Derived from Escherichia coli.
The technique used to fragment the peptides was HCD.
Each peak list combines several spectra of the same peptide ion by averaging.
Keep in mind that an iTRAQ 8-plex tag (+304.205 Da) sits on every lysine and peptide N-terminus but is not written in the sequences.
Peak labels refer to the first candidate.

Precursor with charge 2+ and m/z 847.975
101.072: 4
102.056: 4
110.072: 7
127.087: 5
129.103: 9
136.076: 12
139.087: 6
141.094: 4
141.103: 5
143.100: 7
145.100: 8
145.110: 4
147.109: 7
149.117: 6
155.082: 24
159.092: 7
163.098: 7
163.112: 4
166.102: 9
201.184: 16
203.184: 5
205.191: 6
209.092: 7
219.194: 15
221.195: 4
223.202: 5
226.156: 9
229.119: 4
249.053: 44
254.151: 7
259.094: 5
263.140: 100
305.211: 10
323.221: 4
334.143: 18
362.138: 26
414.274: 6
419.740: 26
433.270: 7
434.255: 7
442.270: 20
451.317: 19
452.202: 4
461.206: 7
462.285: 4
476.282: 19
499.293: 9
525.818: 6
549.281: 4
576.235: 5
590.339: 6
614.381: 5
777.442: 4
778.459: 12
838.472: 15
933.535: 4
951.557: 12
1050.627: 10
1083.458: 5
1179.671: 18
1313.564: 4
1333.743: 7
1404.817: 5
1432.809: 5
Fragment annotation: 263.140 is y2 | 442.270 is b1 | 499.293 is b2 | 838.472 is b5 | 951.557 is b6 | 476.282 is b6^2 | 1050.627 is b7 | 525.818 is b7^2 | 1179.671 is b8 | 590.339 is b8^2 | 1333.743 is b10 | 1432.809 is b11 | 414.274 is a1 | 1404.817 is a11 | 254.151 is int. PGV | 102.056 is Imm-E | 110.072 is Imm-H | 305.211 is intact tag
Interpretation: HGPLEIVEPGVPF (99%)
Modified residues: only the fixed ones; Chemical formula: C73[13C]7H123N18[15N]O21; Monoisotopic mass: 1693.9346 Da; Bonds covered: 8 of 12; From protein: Fructoselysine 6-phosphate deglycase (frlB, P0AC00); Position in protein: 249-261; Order not fixed by the main ion series: P3-E5, P9-G10, P12-F13